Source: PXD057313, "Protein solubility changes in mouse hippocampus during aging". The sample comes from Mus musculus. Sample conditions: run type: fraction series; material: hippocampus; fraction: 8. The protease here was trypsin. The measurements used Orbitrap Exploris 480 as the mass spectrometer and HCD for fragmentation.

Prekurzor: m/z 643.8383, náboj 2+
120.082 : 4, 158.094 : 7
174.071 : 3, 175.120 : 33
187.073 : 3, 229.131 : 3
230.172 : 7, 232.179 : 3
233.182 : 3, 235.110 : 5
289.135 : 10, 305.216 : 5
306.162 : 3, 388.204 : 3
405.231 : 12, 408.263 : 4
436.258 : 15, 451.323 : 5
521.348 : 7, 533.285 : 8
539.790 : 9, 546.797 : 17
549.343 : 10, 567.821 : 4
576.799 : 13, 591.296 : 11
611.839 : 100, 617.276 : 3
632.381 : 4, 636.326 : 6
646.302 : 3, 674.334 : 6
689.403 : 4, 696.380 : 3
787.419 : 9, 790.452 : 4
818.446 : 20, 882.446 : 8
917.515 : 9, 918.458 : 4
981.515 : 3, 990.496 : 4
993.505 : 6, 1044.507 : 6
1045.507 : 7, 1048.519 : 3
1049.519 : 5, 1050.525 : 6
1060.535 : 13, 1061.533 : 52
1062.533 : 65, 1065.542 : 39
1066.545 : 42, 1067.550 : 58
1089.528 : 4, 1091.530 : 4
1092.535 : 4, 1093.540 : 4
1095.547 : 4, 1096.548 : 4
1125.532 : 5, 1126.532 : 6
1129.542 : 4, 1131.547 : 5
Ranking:
* [TMTpro]-MLM[Oxidation]GEVMR (99%)
Elemental formula: C47[13C]7H96N12[15N]2O15S3
Calculated mass: 1285.6517 Da
Precursor mass error: +8.0 ppm
Intensity explained: 39%
Source protein: V-type proton ATPase subunit D (Atp6v1d, P57746)
Protein's organism: Mus musculus
Stretches of unproven order: G4-E5
Assignments:
175.120 y1
306.162 y2
405.231 y3
591.296 y5
436.258 b1
549.343 b2
696.380 b3
882.446 b5
981.515 b6
158.094 y1-NH3
289.135 y2-NH3
388.204 y3-NH3
674.334 y6-CH4SO
787.419 y7-CH4SO
632.381 b3-CH4SO
689.403 b4-CH4SO
818.446 b5-CH4SO
917.515 b6-CH4SO
408.263 a1
521.348 a2
611.839 p-CH4SO²⁺
305.216 intact tag